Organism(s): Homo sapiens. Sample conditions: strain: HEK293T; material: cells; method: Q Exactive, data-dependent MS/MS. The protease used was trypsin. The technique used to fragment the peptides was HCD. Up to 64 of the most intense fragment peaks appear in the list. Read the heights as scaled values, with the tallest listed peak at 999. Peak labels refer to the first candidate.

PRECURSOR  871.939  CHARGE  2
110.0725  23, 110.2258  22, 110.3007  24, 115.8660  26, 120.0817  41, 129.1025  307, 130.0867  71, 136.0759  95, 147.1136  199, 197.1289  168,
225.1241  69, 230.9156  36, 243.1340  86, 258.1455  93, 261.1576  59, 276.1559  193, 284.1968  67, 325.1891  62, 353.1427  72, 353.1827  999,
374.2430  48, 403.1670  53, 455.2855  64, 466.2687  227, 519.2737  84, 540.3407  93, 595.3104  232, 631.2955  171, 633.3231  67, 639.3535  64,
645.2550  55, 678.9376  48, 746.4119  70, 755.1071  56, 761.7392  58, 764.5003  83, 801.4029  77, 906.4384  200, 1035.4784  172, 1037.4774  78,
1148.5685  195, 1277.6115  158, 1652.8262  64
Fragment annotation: y1+ +K 147.1136; y2+ +E 276.1559; y4+ +KD 519.2737; y5+ +N 633.3231; y6+ +I 746.4119; y7+ +C[+57.0215] 906.4384; y8+ +E 1035.4784; y9+ +L 1148.5685; y10+ +E 1277.6115; b2+ +[-17.0265]-QI 225.1241; b3+ +Q 353.1827; b4+ +L 466.2687; b5+ +E 595.3104; y1-H2O+ 129.1025; y1-NH3+ 130.0867; y2-H2O+ 258.1455; a2+ 197.1289; a3+ 325.1891; int. LE 243.1340; int. LEC[+57.0215] 403.1670
Ranking:
#1 [-17.0265]-QIQLELEC[+57.0215]INKDEK	99%
Modified residues: cyclisation to pyroglutamate on the N-terminus and carbamidomethylation on C8
Elemental formula: C74H123N19O27S
Bond coverage: 11 of 13
Source protein: Zinc finger C3H1 domain-containing protein (ZFC3H1, O60293)
Organism: Homo sapiens
Measured neutral mass: 1741.863 Da
Stretches of unproven order: Q1-I2, K11-D12